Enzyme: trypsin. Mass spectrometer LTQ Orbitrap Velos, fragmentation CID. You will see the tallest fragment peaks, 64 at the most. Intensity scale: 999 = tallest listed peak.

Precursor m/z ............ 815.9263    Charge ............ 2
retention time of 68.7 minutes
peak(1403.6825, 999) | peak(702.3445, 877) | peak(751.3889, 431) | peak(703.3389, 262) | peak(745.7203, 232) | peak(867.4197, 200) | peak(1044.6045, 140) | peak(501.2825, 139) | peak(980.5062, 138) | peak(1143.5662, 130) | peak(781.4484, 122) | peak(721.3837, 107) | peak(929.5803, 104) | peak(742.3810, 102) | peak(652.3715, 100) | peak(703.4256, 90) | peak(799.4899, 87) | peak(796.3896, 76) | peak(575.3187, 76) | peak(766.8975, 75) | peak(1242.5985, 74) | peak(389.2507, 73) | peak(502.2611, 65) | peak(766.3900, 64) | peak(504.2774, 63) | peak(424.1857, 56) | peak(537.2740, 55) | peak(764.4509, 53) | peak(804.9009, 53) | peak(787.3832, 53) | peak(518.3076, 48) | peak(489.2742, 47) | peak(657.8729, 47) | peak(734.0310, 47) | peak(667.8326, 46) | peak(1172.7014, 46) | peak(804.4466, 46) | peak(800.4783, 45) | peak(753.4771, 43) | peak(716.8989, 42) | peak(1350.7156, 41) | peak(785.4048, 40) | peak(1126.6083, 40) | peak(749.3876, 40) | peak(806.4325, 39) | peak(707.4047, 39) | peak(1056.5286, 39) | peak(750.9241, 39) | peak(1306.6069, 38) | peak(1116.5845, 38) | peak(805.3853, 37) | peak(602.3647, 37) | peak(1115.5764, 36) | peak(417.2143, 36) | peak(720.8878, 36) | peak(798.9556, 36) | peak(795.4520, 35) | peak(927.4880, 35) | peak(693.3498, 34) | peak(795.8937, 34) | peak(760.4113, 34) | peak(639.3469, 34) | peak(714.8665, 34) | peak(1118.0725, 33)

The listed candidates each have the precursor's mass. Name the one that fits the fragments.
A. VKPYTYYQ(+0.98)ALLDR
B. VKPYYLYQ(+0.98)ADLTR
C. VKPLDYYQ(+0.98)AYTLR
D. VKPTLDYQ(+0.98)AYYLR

Pick B, VKPYYLYQ(+0.98)ADLTR. For the b and y ions, the match counts are 5 for A, 12 for B, 6 for C and 4 for D.

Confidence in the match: 99%
Ions assigned: 389.25 y3, 424.19 int PYY, 504.28 y4, 537.27 int PYYL, 575.32 y5, 693.35 y11-H2O 2+, 702.34 y11 2+, 766.39 y12 2+, 766.90 y12 2+ iso1, 867.42 y7, 927.49 b7, 980.51 y8, 1056.53 b8, 1143.57 y9, 1242.60 b10, 1403.68 y11